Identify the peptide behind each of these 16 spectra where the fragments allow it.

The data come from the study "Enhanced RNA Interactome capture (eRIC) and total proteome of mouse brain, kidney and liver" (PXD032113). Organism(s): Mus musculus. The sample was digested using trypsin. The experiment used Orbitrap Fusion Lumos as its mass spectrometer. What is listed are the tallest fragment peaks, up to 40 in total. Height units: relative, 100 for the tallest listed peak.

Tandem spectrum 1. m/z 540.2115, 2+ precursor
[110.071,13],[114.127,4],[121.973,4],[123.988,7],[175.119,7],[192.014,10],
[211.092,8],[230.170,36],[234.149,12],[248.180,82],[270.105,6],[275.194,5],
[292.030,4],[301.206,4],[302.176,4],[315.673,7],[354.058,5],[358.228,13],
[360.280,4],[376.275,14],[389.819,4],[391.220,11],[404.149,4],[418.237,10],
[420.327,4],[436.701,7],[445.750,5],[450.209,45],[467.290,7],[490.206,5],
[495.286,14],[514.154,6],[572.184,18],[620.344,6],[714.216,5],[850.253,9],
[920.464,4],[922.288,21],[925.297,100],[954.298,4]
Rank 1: unidentified
Neutral mass: 1078.408 Da

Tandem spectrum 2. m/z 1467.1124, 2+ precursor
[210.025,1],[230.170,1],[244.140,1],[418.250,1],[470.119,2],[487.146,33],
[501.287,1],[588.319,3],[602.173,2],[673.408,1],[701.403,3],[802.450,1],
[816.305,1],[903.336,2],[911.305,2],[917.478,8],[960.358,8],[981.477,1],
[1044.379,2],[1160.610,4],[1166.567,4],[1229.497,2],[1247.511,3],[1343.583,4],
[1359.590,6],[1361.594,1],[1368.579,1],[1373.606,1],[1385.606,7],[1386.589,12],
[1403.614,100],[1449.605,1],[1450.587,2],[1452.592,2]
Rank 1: no reliable match
Neutral mass: 2932.210 Da

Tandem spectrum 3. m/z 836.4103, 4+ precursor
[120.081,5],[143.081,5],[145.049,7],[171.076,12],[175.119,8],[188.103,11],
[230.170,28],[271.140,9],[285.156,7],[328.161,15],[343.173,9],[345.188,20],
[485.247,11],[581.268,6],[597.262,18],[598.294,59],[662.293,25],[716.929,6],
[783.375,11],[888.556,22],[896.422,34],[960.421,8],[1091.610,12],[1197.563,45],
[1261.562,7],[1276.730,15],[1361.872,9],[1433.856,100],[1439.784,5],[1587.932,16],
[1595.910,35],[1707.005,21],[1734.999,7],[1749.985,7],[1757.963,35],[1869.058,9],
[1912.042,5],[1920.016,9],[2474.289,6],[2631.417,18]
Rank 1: no reliable match
Neutral mass: 3341.612 Da

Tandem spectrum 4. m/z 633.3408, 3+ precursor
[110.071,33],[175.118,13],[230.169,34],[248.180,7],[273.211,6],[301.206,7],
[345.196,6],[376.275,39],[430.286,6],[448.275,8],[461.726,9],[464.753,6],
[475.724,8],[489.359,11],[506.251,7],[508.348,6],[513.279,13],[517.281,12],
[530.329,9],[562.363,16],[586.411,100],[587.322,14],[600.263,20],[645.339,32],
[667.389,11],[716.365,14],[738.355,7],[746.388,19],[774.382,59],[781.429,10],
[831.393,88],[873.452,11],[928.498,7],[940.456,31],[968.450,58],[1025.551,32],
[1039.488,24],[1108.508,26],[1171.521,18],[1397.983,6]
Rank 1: unassigned
Neutral mass: 1897.001 Da

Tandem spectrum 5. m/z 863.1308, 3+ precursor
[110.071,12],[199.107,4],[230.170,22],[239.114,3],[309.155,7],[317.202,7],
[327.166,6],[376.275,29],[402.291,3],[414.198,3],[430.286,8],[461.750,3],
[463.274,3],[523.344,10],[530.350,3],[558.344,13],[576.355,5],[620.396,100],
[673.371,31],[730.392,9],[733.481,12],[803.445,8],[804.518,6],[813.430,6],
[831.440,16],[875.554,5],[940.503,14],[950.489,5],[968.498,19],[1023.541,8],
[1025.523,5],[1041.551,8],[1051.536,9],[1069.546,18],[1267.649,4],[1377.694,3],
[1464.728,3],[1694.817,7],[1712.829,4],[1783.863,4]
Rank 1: no confident match
Neutral mass: 2586.371 Da

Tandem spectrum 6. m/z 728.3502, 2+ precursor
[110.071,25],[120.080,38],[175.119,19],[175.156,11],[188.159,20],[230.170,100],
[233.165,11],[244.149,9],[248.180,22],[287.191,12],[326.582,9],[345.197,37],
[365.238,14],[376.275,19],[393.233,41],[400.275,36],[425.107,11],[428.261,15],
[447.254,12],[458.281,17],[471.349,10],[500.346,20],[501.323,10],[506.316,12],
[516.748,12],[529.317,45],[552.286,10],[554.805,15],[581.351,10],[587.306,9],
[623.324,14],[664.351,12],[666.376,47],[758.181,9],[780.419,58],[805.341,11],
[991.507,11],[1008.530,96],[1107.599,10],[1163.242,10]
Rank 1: no reliable match
Neutral mass: 1454.686 Da

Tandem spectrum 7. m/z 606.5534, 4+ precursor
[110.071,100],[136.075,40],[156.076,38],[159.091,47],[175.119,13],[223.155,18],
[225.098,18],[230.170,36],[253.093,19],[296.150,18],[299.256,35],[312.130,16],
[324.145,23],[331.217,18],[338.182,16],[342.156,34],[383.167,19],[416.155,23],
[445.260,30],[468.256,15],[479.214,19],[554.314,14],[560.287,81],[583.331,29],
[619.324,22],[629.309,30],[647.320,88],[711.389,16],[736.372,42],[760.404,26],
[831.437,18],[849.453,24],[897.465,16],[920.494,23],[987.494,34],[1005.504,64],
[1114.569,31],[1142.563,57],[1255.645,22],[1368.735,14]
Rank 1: unidentified
Neutral mass: 2422.184 Da

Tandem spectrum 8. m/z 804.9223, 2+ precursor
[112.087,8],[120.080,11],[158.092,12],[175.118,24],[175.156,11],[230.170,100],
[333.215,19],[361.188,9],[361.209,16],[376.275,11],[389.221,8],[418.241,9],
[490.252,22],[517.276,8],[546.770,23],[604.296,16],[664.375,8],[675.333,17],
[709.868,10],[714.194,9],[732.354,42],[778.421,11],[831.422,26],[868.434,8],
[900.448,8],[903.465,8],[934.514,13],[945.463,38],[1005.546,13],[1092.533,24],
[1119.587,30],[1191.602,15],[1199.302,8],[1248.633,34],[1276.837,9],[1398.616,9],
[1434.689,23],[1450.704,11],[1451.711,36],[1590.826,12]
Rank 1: [TMT6plex]-MENAGVNFVVSGR
Certainty: 99%
Precursor error: +0.5 ppm | Neutral mass: 1607.830 Da | Residues the ladder does not order: V10-G12
Labelled peaks:
[112.087,8] "imm(R-17)",[120.080,11] "imm(F)",[158.092,12] "y1-17",[175.118,24] "y1",[175.156,11] "none",[230.170,100] "intact tag",
[333.215,19] "a1",[361.188,9] "VNF internal",[361.209,16] "b1",[376.275,11] "none",[389.221,8] "none",[418.241,9] "y4",
[490.252,22] "b2",[517.276,8] "none",[546.770,23] "none",[604.296,16] "b3",[664.375,8] "y6",[675.333,17] "b4",
[709.868,10] "none",[714.194,9] "none",[732.354,42] "b5",[778.421,11] "y7",[831.422,26] "b6",[868.434,8] "none",
[900.448,8] "none",[903.465,8] "none",[934.514,13] "y9",[945.463,38] "b7",[1005.546,13] "y10",[1092.533,24] "b8",
[1119.587,30] "y11",[1191.602,15] "b9",[1199.302,8] "none",[1248.633,34] "y12",[1276.837,9] "none",[1398.616,9] "none",
[1434.689,23] "none",[1450.704,11] "none",[1451.711,36] "none",[1590.826,12] "none"

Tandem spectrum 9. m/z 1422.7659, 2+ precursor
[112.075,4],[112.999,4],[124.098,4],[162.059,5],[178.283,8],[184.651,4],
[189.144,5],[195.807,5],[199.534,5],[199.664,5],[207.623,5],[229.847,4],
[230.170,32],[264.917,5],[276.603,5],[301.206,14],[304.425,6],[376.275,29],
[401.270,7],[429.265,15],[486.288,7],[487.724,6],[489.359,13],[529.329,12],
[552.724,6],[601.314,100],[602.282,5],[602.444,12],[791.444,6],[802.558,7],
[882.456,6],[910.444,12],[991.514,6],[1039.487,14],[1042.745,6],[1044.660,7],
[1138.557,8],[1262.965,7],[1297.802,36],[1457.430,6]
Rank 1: [TMT6plex]-AQGDPM[Oxidation]EEVVM[Oxidation]VPGVQNSLLLK[TMT6plex]
Certainty: 90%
Precursor error: -0.2 ppm | Neutral mass: 2843.517 Da | Residues the ladder does not order: P5-V12, P13-V15, Q16-N17, S18-L19
Labelled peaks:
[112.075,4] "none",[112.999,4] "none",[124.098,4] "none",[162.059,5] "none",[178.283,8] "none",[184.651,4] "none",
[189.144,5] "none",[195.807,5] "none",[199.534,5] "none",[199.664,5] "none",[207.623,5] "none",[229.847,4] "none",
[230.170,32] "intact tag",[264.917,5] "none",[276.603,5] "none",[301.206,14] "b1",[304.425,6] "none",[376.275,29] "y1",
[401.270,7] "a2",[429.265,15] "b2",[486.288,7] "b3",[487.724,6] "none",[489.359,13] "y2",[529.329,12] "none",
[552.724,6] "none",[601.314,100] "b4",[602.282,5] "none",[602.444,12] "y3",[791.444,6] "none",[802.558,7] "y5",
[882.456,6] "none",[910.444,12] "b7-64",[991.514,6] "none",[1039.487,14] "b8-64",[1042.745,6] "none",[1044.660,7] "y7",
[1138.557,8] "b9-64",[1262.965,7] "none",[1297.802,36] "y10",[1457.430,6] "none"

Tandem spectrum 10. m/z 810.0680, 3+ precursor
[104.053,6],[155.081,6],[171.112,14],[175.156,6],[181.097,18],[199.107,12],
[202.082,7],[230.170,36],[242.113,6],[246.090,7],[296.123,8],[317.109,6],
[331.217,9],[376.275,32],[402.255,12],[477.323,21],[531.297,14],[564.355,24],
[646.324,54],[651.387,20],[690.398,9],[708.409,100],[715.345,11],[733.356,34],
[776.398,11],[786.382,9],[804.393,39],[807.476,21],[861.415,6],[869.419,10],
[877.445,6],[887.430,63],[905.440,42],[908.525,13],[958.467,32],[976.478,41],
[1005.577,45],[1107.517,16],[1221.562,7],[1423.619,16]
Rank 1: [TMT6plex]-TAEDSATAMNSDPTVGSSTK[TMT6plex]
Certainty: 99%
Precursor error: -0.8 ppm | Neutral mass: 2427.182 Da | Residues the ladder does not order: S11-D12
Labelled peaks:
[104.053,6] "imm(M)",[155.081,6] "none",[171.112,14] "PT-28 internal",[175.156,6] "none",[181.097,18] "PT-18 internal",[199.107,12] "PT internal",
[202.082,7] "NS internal",[230.170,36] "intact tag",[242.113,6] "none",[246.090,7] "MN internal",[296.123,8] "none",[317.109,6] "NSD internal",
[331.217,9] "b1",[376.275,32] "y1",[402.255,12] "b2",[477.323,21] "y2",[531.297,14] "b3",[564.355,24] "y3",
[646.324,54] "b4",[651.387,20] "y4",[690.398,9] "y5-18",[708.409,100] "y5",[715.345,11] "b5-18",[733.356,34] "b5",
[776.398,11] "a6",[786.382,9] "b6-18",[804.393,39] "b6",[807.476,21] "y6",[861.415,6] "none",[869.419,10] "none",
[877.445,6] "a7",[887.430,63] "b7-18",[905.440,42] "b7",[908.525,13] "y7",[958.467,32] "b8-18",[976.478,41] "b8",
[1005.577,45] "y8",[1107.517,16] "b9",[1221.562,7] "b10",[1423.619,16] "b12"

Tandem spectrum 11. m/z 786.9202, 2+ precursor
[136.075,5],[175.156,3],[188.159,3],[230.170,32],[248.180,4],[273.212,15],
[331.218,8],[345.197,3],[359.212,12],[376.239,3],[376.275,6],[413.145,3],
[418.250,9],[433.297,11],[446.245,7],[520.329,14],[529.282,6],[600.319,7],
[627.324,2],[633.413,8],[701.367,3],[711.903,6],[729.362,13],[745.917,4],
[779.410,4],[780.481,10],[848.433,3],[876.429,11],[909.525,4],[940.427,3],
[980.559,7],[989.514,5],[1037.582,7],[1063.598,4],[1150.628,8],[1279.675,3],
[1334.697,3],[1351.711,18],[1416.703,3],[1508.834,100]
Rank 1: [TMT6plex]-ESM[Oxidation]AEFLSGK[TMT6plex]
Certainty: 99%
Precursor error: -0.8 ppm | Neutral mass: 1571.826 Da | Residues the ladder does not order: none
Labelled peaks:
[136.075,5] "none",[175.156,3] "none",[188.159,3] "none",[230.170,32] "intact tag",[248.180,4] "none",[273.212,15] "none",
[331.218,8] "a1",[345.197,3] "none",[359.212,12] "b1",[376.239,3] "none",[376.275,6] "y1",[413.145,3] "none",
[418.250,9] "a2",[433.297,11] "y2",[446.245,7] "b2",[520.329,14] "y3",[529.282,6] "b3-64",[600.319,7] "b4-64",
[627.324,2] "none",[633.413,8] "y4",[701.367,3] "none",[711.903,6] "none",[729.362,13] "b5-64",[745.917,4] "none",
[779.410,4] "none",[780.481,10] "y5",[848.433,3] "none",[876.429,11] "b6-64",[909.525,4] "y6",[940.427,3] "b6",
[980.559,7] "y7",[989.514,5] "b7-64",[1037.582,7] "none",[1063.598,4] "y8-64",[1150.628,8] "y9-64",[1279.675,3] "none",
[1334.697,3] "none",[1351.711,18] "none",[1416.703,3] "none",[1508.834,100] "none"

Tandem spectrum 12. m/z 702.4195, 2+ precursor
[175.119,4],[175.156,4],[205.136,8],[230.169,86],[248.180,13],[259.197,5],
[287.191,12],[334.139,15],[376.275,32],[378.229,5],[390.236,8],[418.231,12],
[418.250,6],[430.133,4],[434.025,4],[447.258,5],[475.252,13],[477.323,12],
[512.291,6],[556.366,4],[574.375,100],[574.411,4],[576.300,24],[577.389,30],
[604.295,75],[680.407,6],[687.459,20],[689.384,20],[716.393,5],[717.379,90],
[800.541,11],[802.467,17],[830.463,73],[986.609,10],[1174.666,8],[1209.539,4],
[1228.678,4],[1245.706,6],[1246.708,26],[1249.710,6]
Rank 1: [TMT6plex]-GMGELLPTK[TMT6plex]
Certainty: 99%
Precursor error: -1.1 ppm | Neutral mass: 1402.824 Da | Residues the ladder does not order: none
Labelled peaks:
[175.119,4] "none",[175.156,4] "none",[205.136,8] "none",[230.169,86] "intact tag",[248.180,13] "none",[259.197,5] "a1",
[287.191,12] "b1",[334.139,15] "none",[376.275,32] "y1",[378.229,5] "none",[390.236,8] "a2",[418.231,12] "b2",
[418.250,6] "none",[430.133,4] "none",[434.025,4] "none",[447.258,5] "a3",[475.252,13] "b3",[477.323,12] "y2",
[512.291,6] "none",[556.366,4] "y3-18",[574.375,100] "y3",[574.411,4] "none",[576.300,24] "a4",[577.389,30] "none",
[604.295,75] "b4",[680.407,6] "none",[687.459,20] "y4",[689.384,20] "a5",[716.393,5] "none",[717.379,90] "b5",
[800.541,11] "y5",[802.467,17] "a6",[830.463,73] "b6",[986.609,10] "y7",[1174.666,8] "none",[1209.539,4] "none",
[1228.678,4] "none",[1245.706,6] "none",[1246.708,26] "none",[1249.710,6] "none"

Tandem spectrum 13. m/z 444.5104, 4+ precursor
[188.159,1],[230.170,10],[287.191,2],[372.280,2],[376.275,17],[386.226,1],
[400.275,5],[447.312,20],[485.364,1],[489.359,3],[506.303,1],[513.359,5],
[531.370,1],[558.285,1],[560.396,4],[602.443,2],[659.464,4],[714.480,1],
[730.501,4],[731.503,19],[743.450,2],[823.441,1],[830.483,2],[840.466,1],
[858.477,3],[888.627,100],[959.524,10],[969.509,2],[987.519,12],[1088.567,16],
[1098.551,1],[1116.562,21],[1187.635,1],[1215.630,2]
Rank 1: [TMT6plex]-RHTFSEEVLAK[TMT6plex]
Certainty: 99%
Precursor error: -1.0 ppm | Neutral mass: 1774.012 Da | Residues the ladder does not order: R1-F4
Labelled peaks:
[188.159,1] "none",[230.170,10] "intact tag",[287.191,2] "none",[372.280,2] "none",[376.275,17] "y1",[386.226,1] "b4^2+",
[400.275,5] "none",[447.312,20] "y2",[485.364,1] "none",[489.359,3] "none",[506.303,1] "b2-17",[513.359,5] "none",
[531.370,1] "none",[558.285,1] "none",[560.396,4] "y3",[602.443,2] "none",[659.464,4] "y4",[714.480,1] "none",
[730.501,4] "none",[731.503,19] "none",[743.450,2] "none",[823.441,1] "none",[830.483,2] "a5",[840.466,1] "b5-18",
[858.477,3] "b5",[888.627,100] "none",[959.524,10] "a6",[969.509,2] "b6-18",[987.519,12] "b6",[1088.567,16] "a7",
[1098.551,1] "b7-18",[1116.562,21] "b7",[1187.635,1] "a8",[1215.630,2] "b8"

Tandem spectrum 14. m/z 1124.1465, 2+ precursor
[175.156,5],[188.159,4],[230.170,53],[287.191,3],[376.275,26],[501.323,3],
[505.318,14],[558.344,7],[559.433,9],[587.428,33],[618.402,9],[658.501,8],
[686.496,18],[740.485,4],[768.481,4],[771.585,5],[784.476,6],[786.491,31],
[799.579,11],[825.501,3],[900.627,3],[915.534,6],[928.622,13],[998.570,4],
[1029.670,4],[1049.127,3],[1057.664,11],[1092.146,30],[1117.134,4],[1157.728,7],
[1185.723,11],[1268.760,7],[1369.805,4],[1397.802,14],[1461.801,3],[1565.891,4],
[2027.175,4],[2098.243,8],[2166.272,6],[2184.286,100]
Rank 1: [TMT6plex]-K[TMT6plex]VIEEQM[Oxidation]EPALEK[TMT6plex]
Certainty: 99%
Precursor error: -0.7 ppm | Neutral mass: 2246.278 Da | Residues the ladder does not order: P9-A10
Labelled peaks:
[175.156,5] "none",[188.159,4] "none",[230.170,53] "intact tag",[287.191,3] "none",[376.275,26] "y1",[501.323,3] "none",
[505.318,14] "y2",[558.344,7] "none",[559.433,9] "a1",[587.428,33] "b1",[618.402,9] "y3",[658.501,8] "a2",
[686.496,18] "b2",[740.485,4] "none",[768.481,4] "y5-18",[771.585,5] "a3",[784.476,6] "none",[786.491,31] "y5",
[799.579,11] "b3",[825.501,3] "none",[900.627,3] "a4",[915.534,6] "y6",[928.622,13] "b4",[998.570,4] "y7-64",
[1029.670,4] "a5",[1049.127,3] "none",[1057.664,11] "b5",[1092.146,30] "p-64^2+",[1117.134,4] "none",[1157.728,7] "a6",
[1185.723,11] "b6",[1268.760,7] "b7-64",[1369.805,4] "none",[1397.802,14] "b8-64",[1461.801,3] "b8",[1565.891,4] "b10-64",
[2027.175,4] "none",[2098.243,8] "none",[2166.272,6] "none",[2184.286,100] "none"

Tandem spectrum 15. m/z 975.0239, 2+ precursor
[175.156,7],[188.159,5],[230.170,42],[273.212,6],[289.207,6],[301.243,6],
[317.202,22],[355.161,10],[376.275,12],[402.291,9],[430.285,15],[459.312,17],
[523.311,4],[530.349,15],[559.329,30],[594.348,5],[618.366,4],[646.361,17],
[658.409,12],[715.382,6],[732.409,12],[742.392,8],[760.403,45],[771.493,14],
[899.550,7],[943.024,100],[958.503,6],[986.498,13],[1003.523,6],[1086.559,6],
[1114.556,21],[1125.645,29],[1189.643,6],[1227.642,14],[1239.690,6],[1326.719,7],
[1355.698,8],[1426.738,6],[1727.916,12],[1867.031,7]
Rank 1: [TMT6plex]-SLESNPEQLQAM[Oxidation]K[TMT6plex]
Certainty: 99%
Precursor error: -0.4 ppm | Neutral mass: 1948.033 Da | Residues the ladder does not order: P6-E7
Labelled peaks:
[175.156,7] "none",[188.159,5] "none",[230.170,42] "intact tag",[273.212,6] "none",[289.207,6] "a1",[301.243,6] "none",
[317.202,22] "b1",[355.161,10] "PEQ internal",[376.275,12] "y1",[402.291,9] "a2",[430.285,15] "b2",[459.312,17] "y2-64",
[523.311,4] "y2",[530.349,15] "y3-64",[559.329,30] "b3",[594.348,5] "y3",[618.366,4] "a4",[646.361,17] "b4",
[658.409,12] "y4-64",[715.382,6] "none",[732.409,12] "a5",[742.392,8] "b5-18",[760.403,45] "b5",[771.493,14] "y5-64",
[899.550,7] "y6-64",[943.024,100] "p-64^2+",[958.503,6] "a7",[986.498,13] "b7",[1003.523,6] "none",[1086.559,6] "a8",
[1114.556,21] "b8",[1125.645,29] "y8-64",[1189.643,6] "y8",[1227.642,14] "b9",[1239.690,6] "y9-64",[1326.719,7] "y10-64",
[1355.698,8] "b10",[1426.738,6] "b11",[1727.916,12] "none",[1867.031,7] "none"

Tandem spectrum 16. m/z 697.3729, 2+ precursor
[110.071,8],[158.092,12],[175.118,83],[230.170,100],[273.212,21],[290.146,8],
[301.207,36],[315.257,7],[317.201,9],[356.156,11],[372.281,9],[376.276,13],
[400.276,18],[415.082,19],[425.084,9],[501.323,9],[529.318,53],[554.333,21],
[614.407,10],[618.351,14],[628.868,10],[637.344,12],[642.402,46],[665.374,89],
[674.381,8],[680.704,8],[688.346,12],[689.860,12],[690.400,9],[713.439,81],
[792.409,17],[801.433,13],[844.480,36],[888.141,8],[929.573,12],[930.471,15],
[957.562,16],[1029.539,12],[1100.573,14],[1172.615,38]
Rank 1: [TMT6plex]-AVELAMIM[Oxidation]DR
Certainty: 99%
Precursor error: +0.3 ppm | Neutral mass: 1392.731 Da | Residues the ladder does not order: none
Labelled peaks:
[110.071,8] "none",[158.092,12] "y1-17",[175.118,83] "y1",[230.170,100] "intact tag",[273.212,21] "a1",[290.146,8] "y2",
[301.207,36] "b1",[315.257,7] "none",[317.201,9] "none",[356.156,11] "none",[372.281,9] "a2",[376.276,13] "none",
[400.276,18] "b2",[415.082,19] "none",[425.084,9] "none",[501.323,9] "a3",[529.318,53] "b3",[554.333,21] "none",
[614.407,10] "a4",[618.351,14] "none",[628.868,10] "none",[637.344,12] "none",[642.402,46] "b4",[665.374,89] "p-64^2+",
[674.381,8] "none",[680.704,8] "none",[688.346,12] "y6-64",[689.860,12] "none",[690.400,9] "none",[713.439,81] "b5",
[792.409,17] "none",[801.433,13] "y7-64",[844.480,36] "b6",[888.141,8] "none",[929.573,12] "a7",[930.471,15] "y8-64",
[957.562,16] "b7",[1029.539,12] "y9-64",[1100.573,14] "none",[1172.615,38] "none"